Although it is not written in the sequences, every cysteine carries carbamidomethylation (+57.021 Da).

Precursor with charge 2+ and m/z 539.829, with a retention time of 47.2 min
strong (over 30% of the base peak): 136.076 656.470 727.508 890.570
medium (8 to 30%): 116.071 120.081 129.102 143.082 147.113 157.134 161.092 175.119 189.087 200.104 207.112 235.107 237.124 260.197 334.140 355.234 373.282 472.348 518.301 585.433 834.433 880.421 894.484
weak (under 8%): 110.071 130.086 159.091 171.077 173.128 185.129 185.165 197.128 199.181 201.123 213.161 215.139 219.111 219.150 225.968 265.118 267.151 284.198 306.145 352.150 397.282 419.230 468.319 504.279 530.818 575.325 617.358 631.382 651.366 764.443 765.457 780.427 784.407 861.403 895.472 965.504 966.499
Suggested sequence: STYAAIVILK - 0.99
Modified residues: none
Formula: C51H87N11O14
Monoisotopic mass: 1077.6434 Da
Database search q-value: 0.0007
Peak annotations: 129.102 is y1-H2O, 130.086 is y1-NH3, 136.076 is immonium Y, 143.082 is int AA, 147.113 is y1, 157.134 is int AI-CO, 161.092 is a2, 171.077 is b2-H2O, 185.129 is int AI, 185.165 is int IV-CO, 189.087 is b2, 207.112 is int YA-CO, 213.161 is int IV, 235.107 is int YA, 237.124 is int TY-CO, 260.197 is y2, 265.118 is int TY, 284.198 is int AIV, 306.145 is int YAA, 334.140 is b3-H2O, 352.150 is b3, 355.234 is int AAIV, 373.282 is y3, 397.282 is int AIVI, 419.230 is int YAAI, 472.348 is y4, 530.818 is parent-H2O²⁺, 585.433 is y5, 656.470 is y6, 727.508 is y7, 890.570 is y8

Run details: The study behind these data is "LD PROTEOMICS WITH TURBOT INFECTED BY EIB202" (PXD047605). The sample derives from Scophthalmus maximus. The sample: material: liver lipid droplets; time: 48 hours post-injection; treatment: PBS injection (control). The digestion used trypsin. Peptides were fragmented with HCD and the spectra were recorded on Q Exactive HF.